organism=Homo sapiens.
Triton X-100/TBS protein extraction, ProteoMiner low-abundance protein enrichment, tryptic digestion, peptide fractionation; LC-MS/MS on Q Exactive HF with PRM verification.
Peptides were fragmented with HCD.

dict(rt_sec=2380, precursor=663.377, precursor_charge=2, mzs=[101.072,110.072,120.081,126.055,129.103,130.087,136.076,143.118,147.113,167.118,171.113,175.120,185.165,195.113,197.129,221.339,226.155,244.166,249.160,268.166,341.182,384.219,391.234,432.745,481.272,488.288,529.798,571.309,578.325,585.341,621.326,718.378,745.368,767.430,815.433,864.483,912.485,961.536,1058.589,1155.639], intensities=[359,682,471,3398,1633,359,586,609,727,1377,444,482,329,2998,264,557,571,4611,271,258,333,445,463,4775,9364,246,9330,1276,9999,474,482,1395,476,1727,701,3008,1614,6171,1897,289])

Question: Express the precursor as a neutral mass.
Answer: 1324.739 Da; that is (m/z − 1.00728) times 2.

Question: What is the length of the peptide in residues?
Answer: It contains 13 residues.

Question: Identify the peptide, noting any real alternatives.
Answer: AVPPPPPVPTEPK - confident, 99%

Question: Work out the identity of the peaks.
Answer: y1-H2O (129.10), y1-NH3 (130.09), a2 (143.12), y1 (147.11), int PP-CO (167.12), b2 (171.11), int PP (195.11), int VP (197.13), y2-H2O (226.16), y2 (244.17), b3 (268.17), y7^2 (384.22), int VPPP (391.23), y8^2 (432.75), y9^2 (481.27), int PPPPV (488.29), y10^2 (529.80), y5 (571.31), y11^2 (578.33), int PPPPPV (585.34), int PPVPTE (621.33), y7 (767.43), y8 (864.48), y9 (961.54), y10 (1058.59), y11 (1155.64)

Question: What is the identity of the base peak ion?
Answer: You are looking at y11^2 at m/z 578.325, which corresponds to the last 11 residues (PPPPPVPTEPK), charge 2+.

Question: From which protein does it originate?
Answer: Splicing factor 3A subunit 1 (SF3A1, Q15459), residues 8 to 20.

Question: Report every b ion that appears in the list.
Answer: b2 and b3.

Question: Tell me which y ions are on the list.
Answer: y1, y2, y5, y7, y8, y9, y10 and y11.